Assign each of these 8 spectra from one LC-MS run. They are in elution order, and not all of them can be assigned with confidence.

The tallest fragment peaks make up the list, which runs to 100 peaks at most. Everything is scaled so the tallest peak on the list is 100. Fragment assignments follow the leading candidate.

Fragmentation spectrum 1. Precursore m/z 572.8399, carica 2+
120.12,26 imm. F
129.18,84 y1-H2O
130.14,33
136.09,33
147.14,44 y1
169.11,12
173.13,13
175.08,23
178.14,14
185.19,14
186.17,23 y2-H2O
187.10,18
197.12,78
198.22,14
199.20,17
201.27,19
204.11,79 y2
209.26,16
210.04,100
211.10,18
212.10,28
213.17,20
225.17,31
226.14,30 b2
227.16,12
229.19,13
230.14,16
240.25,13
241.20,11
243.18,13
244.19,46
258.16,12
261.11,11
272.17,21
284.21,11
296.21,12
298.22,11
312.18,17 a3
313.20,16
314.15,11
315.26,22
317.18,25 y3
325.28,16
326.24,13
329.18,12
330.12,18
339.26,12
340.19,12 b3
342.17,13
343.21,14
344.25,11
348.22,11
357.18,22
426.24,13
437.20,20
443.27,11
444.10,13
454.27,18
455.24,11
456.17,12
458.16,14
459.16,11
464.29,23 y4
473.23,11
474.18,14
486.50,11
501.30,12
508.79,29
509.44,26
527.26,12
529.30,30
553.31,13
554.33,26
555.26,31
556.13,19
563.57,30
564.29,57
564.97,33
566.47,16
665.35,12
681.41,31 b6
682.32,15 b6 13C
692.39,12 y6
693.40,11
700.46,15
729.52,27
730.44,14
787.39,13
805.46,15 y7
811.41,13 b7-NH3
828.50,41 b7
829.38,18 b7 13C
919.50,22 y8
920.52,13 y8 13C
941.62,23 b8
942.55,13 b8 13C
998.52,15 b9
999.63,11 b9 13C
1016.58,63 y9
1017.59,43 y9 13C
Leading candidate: KPNLQ(deam)VFLGK
Confidence: 0.95
Precursor mass error: +0.0 ppm | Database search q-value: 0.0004 | Protein's organism: Homo sapiens

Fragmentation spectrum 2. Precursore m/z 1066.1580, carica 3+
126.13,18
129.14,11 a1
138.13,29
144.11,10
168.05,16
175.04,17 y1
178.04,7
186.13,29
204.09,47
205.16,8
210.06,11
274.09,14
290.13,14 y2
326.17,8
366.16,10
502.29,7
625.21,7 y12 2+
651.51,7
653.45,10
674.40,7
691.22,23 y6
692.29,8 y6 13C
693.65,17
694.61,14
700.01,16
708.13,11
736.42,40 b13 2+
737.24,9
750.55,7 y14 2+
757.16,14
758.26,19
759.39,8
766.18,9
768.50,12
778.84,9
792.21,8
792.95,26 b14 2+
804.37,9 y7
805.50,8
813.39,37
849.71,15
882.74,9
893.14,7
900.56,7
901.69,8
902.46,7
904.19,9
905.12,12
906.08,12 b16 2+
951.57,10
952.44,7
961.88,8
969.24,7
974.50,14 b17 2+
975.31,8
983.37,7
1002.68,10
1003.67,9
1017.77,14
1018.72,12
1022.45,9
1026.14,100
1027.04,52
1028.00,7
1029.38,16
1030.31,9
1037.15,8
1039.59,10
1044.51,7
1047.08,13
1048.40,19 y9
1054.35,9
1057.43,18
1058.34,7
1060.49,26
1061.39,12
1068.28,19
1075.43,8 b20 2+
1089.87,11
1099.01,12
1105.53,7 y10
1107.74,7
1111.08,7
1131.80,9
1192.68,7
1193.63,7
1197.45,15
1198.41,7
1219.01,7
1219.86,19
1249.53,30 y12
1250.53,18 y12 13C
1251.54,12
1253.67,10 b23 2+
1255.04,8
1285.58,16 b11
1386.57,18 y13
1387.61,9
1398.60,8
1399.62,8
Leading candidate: RHQ(deam)EAQEAC(cam)SSQ(deam)GLILHGSGMLLPC(cam)GSDR
Confidence: 0.55
Alternatives: RHQEAQ(deam)EAC(cam)SSQ(deam)GLILHGSGMLLPC(cam)GSDR [0.35]; RHQ(deam)EAQ(deam)EAC(cam)SSQGLILHGSGMLLPC(cam)GSDR [0.05]
The doubt is over which residue is modified.
Protein's organism: Homo sapiens

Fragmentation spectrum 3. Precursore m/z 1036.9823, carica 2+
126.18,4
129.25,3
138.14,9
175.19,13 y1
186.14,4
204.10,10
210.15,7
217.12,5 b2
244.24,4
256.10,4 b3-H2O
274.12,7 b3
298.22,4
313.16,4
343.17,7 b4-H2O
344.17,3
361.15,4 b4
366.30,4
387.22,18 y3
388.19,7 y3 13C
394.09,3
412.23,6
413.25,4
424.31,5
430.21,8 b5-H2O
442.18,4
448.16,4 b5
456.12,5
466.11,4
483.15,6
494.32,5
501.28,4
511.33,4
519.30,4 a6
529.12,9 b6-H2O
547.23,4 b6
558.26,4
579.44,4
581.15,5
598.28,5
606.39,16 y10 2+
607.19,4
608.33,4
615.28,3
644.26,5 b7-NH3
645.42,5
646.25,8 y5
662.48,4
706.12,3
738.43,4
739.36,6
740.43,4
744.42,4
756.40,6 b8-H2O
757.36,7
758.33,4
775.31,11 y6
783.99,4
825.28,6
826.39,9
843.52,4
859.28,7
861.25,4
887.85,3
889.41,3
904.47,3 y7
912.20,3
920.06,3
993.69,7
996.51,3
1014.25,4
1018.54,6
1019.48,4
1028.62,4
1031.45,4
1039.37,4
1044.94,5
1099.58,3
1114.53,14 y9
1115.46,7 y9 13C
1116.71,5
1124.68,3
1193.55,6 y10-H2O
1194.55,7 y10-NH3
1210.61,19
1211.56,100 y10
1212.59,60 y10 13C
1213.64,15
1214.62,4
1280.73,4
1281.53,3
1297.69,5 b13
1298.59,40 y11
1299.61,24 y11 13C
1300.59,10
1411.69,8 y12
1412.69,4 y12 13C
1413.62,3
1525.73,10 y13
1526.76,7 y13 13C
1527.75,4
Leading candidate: SEGSSVNLSPPLEQ(deam)C(cam)VPDR picked at isotope +1
Confidence: 0.90
Protein's organism: Homo sapiens

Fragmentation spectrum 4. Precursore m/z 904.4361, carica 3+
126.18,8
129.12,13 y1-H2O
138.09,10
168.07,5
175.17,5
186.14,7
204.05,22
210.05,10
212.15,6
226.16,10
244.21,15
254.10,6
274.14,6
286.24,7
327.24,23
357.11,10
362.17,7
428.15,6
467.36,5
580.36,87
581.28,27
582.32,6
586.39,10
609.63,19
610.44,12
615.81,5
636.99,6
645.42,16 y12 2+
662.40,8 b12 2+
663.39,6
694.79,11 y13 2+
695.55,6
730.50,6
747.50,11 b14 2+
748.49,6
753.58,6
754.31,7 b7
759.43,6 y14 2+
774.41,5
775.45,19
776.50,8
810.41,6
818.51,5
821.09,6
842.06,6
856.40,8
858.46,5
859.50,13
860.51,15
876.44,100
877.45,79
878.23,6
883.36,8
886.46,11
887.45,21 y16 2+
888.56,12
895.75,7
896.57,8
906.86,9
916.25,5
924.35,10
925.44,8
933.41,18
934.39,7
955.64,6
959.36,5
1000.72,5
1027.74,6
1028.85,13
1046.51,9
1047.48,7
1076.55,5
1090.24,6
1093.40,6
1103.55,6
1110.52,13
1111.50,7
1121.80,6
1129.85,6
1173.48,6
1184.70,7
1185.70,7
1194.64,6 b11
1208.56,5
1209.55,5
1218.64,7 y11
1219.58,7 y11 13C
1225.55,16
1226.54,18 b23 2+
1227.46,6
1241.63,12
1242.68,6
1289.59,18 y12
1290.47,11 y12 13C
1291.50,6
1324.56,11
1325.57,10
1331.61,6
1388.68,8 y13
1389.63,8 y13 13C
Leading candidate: Q(deam)SEGTYSPSQQEVAGARLEMDSVLK
Confidence: 0.55
Alternatives: QSEGTYSPSQQEVAGARLEMDSVLK picked at isotope +1 [0.10]; none of these [0.35]

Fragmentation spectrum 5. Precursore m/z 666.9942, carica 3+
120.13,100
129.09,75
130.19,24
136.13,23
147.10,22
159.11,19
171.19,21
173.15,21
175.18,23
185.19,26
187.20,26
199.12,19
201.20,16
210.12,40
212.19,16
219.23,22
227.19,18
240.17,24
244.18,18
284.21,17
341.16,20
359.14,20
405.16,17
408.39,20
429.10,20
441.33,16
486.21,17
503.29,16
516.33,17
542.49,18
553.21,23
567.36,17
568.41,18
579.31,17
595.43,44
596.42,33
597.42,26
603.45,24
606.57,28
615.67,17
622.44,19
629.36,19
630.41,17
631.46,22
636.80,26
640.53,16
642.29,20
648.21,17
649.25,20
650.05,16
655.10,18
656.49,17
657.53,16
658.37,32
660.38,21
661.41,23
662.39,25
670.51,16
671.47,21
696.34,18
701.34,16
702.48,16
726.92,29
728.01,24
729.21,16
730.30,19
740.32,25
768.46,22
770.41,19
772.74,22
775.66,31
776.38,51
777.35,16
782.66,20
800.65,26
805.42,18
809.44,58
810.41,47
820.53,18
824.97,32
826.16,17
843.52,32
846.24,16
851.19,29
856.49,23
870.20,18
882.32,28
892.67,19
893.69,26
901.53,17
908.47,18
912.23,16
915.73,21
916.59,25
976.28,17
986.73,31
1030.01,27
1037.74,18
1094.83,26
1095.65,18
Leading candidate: no peptide assigned

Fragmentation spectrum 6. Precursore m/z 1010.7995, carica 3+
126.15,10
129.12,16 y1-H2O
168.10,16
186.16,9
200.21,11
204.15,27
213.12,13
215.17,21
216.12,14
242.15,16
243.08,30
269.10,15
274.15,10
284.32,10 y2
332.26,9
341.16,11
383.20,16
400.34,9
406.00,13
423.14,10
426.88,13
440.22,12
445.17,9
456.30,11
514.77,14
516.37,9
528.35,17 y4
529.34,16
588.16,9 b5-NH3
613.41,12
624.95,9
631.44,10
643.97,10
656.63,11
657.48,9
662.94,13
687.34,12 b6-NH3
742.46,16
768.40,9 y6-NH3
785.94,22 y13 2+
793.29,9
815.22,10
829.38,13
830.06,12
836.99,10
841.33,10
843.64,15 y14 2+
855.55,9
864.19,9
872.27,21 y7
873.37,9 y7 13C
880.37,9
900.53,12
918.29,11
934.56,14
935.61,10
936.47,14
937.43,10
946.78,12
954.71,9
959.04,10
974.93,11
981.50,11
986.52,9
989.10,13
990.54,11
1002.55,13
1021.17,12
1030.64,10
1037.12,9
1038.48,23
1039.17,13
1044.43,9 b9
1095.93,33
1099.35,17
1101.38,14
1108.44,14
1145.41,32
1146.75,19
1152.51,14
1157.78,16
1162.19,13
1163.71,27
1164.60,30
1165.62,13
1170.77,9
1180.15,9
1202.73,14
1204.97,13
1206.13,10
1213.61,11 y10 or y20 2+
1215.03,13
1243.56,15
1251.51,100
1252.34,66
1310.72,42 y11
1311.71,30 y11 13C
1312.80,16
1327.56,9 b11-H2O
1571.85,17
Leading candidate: C(cam)DEAQ(deam)VLQVWDDPYPEVLSQEPFHK
Confidence: 0.30
Alternatives: C(cam)DEAQVLQ(deam)VWDDPYPEVLSQEPFHK [0.05]; none of these [0.65]
The doubt is over which residue is modified.

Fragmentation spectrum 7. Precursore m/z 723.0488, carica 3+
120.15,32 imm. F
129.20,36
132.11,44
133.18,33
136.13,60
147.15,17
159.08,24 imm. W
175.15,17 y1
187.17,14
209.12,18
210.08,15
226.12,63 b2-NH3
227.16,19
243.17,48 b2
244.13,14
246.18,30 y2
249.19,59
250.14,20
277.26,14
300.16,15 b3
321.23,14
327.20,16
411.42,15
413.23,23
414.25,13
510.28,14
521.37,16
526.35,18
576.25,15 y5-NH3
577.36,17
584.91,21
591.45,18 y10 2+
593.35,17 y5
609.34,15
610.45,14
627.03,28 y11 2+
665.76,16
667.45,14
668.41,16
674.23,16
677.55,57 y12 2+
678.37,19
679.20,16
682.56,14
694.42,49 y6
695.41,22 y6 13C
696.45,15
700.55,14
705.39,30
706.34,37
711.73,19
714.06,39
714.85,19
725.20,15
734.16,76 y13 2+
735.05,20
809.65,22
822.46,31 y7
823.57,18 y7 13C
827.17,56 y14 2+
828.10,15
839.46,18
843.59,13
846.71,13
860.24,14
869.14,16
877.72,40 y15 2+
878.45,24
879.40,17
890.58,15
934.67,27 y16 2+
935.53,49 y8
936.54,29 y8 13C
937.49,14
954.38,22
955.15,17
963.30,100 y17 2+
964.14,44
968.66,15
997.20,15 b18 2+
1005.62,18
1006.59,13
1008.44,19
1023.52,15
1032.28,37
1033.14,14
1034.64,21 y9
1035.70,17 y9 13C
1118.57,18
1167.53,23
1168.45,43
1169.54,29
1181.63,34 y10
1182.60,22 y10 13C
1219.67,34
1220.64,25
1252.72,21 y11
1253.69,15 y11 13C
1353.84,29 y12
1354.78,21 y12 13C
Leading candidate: NQGNTWLTAFVLKTFAQ(deam)AR
Confidence: 0.95
Precursor mass error: +1.1 ppm | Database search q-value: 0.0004

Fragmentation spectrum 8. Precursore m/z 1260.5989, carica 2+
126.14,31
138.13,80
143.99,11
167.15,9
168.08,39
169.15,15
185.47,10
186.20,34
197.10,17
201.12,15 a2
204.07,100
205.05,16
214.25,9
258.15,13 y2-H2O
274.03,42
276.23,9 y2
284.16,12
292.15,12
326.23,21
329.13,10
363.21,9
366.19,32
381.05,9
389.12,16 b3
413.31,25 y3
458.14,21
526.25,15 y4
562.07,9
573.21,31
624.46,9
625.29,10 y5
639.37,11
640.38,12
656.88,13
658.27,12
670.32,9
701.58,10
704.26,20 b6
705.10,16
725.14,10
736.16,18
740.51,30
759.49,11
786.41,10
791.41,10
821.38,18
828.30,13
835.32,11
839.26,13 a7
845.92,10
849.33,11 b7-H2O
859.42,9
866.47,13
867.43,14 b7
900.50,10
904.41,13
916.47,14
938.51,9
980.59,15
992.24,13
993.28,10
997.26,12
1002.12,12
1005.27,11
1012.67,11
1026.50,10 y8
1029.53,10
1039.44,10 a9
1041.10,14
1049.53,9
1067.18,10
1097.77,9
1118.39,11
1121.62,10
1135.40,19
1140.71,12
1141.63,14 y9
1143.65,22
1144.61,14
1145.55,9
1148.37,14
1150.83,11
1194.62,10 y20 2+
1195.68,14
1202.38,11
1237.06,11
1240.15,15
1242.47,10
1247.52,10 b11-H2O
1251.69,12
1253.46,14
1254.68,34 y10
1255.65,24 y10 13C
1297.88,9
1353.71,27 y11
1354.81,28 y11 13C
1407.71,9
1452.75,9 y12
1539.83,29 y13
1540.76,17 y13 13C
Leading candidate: MPC(cam)AEDYLSVVLN(deam)QLC(cam)VLHEK picked at isotope +1
Confidence: 0.85
Alternatives: none of these [0.15]
Protein's organism: Homo sapiens

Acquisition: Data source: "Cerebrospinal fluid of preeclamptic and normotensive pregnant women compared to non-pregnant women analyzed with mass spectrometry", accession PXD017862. Source species: Homo sapiens. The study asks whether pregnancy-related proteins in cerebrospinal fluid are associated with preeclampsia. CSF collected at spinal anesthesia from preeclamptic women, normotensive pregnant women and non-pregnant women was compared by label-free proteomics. Conditions of this sample: material: cerebrospinal fluid. Protease used: trypsin. The mass spectrometer used was Orbitrap Fusion Lumos, with HCD as the fragmentation method. Fragments were measured at unit resolution, so match them within 0.5 m/z.